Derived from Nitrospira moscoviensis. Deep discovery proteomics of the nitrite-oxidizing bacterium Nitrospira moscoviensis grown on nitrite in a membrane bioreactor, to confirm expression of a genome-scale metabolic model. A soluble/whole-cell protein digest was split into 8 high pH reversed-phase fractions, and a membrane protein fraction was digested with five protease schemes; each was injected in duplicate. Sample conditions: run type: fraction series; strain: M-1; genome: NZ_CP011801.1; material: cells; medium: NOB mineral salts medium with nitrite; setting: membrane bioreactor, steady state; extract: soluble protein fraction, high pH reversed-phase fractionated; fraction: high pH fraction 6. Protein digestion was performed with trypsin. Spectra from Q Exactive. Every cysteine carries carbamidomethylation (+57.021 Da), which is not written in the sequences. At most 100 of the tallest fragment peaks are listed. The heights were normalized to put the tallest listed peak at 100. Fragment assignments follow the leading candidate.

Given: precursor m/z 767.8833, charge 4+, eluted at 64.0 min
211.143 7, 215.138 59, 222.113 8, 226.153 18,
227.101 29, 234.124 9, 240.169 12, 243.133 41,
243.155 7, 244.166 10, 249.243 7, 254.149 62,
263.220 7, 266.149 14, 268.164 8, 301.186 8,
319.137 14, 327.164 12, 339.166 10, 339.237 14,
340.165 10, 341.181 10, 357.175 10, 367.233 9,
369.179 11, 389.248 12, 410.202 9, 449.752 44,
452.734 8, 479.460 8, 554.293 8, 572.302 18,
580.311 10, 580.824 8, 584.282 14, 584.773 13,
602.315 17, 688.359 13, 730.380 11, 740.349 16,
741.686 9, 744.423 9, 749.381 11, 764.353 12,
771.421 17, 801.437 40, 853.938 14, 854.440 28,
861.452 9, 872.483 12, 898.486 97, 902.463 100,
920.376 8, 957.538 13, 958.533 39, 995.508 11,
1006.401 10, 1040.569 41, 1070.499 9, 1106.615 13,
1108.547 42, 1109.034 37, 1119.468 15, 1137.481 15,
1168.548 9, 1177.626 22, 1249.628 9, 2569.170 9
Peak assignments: 389.248 is y3 +TLR | 688.359 is y6 +SPD | 801.437 is y7 +I | 872.483 is y8 +A | 1040.569 is y10 +PA | 1177.626 is y11 +H | 853.938 is y16(2+) | 902.463 is y17(2+) +P | 995.508 is y18(2+) +W | 1108.547 is y20(2+) +PE | 861.452 is y24(3+) | 243.133 is b2 +LE | 740.349 is b7 | 580.311 is y11-H2O(2+) | 215.138 is a2 | 254.149 is int. PGV | 367.233 is int. PGVL | 369.179 is int. DPGV
Interpretation: LEEDPGVLPEWPPSHHAHPAAISPDTLR
Conf.: fairly high, 90%
Modifications: none
Molecular formula: C138H206N38O42
Calculated monoisotopic mass: 3067.5152 Da
Mass error: -3.6 ppm
Backbone bonds with an ion: 13 of 27
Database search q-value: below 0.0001
From protein: Lipoprotein (NITMOv2_1474, A0A0K2GAC5)
Species: Nitrospira moscoviensis
Observed mass: 3067.504 Da
Residues whose order the peaks leave open: L1-E2, E3-D4, P5-V7, P9-E10, P13-A17, P19-A20, S23-D25, T26-R28